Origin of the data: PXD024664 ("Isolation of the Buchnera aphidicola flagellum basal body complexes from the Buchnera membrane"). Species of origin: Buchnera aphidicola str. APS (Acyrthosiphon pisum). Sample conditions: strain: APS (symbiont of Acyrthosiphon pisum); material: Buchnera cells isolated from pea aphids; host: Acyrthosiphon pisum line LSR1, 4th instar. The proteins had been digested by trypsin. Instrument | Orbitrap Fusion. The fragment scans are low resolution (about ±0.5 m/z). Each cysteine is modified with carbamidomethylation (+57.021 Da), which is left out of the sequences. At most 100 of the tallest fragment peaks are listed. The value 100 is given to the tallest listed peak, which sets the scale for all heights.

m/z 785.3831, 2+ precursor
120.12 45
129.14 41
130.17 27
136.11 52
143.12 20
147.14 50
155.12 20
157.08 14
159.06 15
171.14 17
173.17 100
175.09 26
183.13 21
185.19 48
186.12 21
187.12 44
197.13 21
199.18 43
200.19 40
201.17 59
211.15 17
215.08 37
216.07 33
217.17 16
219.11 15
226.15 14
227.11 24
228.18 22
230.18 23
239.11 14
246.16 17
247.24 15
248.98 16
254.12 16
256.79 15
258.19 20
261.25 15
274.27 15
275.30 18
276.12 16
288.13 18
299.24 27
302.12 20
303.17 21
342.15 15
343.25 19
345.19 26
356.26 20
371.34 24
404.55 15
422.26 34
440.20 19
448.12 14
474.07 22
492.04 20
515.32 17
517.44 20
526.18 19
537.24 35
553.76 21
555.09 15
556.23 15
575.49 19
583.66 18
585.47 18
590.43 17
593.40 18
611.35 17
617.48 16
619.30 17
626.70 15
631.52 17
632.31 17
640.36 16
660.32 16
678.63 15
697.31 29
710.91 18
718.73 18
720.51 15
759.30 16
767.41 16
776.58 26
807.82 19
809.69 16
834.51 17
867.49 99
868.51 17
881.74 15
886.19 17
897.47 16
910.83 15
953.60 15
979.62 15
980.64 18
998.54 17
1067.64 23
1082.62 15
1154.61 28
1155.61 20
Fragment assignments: y1 +K 147.14 | y2 +Q 275.30 | y3 +F 422.26 | y4 +D 537.24 | y5 +C 697.31 | y7 +GL 867.49 | y8 +L 980.64 | y9 +S 1067.64 | y10 +S 1154.61 | b2 +SI 201.17 | b3 +T 302.12 | b6 +NSS 590.43 | y1-H2O 129.14 | y2-NH3 258.19 | b2-H2O 183.13 | a2 173.17 | a3 274.27 | precursor-H2O^2 776.58 | immonium F 120.12 | y7 M+1 868.51 | y10 M+1 1155.61
ID: SITNSSLGLCDFQK
Est. probability: 99%
Formula: C66H108N18O24S
Theoretical neutral mass: 1568.7505 Da
Explained intensity: 32%
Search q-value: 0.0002